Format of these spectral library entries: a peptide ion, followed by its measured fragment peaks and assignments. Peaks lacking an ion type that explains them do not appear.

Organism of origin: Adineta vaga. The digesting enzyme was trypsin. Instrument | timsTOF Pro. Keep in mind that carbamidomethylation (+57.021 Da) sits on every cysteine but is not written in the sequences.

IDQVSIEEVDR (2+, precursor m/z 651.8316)
244.094	8	DQ internal
357.178	31	b3
389.213	4	y3
428.250	4	a4
456.246	6	b4
459.212	5	SIEE internal
518.258	7	y4
528.774	5	y9-H2O²⁺
537.775	4	y9²⁺
629.285	6	y5-H2O
647.300	30	y5
760.384	24	y6
829.403	3	y7-H2O
847.414	100	y7
946.487	33	y8
1074.548	8	y9
1189.570	14	y10
Conf.: firm

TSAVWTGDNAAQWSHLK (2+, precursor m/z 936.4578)
242.113	30	b3-H2O
260.122	23	b3
331.198	29	a4
359.193	67	b4
397.254	21	y3
484.288	39	y4
517.275	26	a5
527.265	26	b5-H2O
545.275	74	b5
628.313	26	b6-H2O
646.319	24	b6
664.321	30	y12²⁺
670.367	51	y5
685.334	17	b7-H2O
748.850	30	y13-NH3²⁺
757.365	89	y13²⁺
798.426	32	y6
806.898	46	y14²⁺
818.379	22	b8
842.424	20	y15²⁺
863.411	25	b16²⁺
869.462	46	y7
927.448	30	p-H2O²⁺
927.951	50	p-NH3²⁺
940.497	21	y8
1003.442	13	b10
1054.535	23	y9
1226.589	51	y11
1327.638	100	y12
1513.723	27	y13
Conf.: firm

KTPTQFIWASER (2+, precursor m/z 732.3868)
391.198	11	y3
462.234	19	y4
474.241	25	PTQF internal
587.320	26	PTQFI internal
617.815	100	y10²⁺
648.313	46	y5
659.333	15	y11-H2O²⁺
668.338	19	y11²⁺
668.843	27	y11²⁺ isotope
723.387	37	p-H2O²⁺
723.877	16	p-NH3²⁺
761.400	24	y6
908.461	57	y7
1036.525	34	y8
1234.629	40	y10
1235.627	59	y10 isotope
Conf.: firm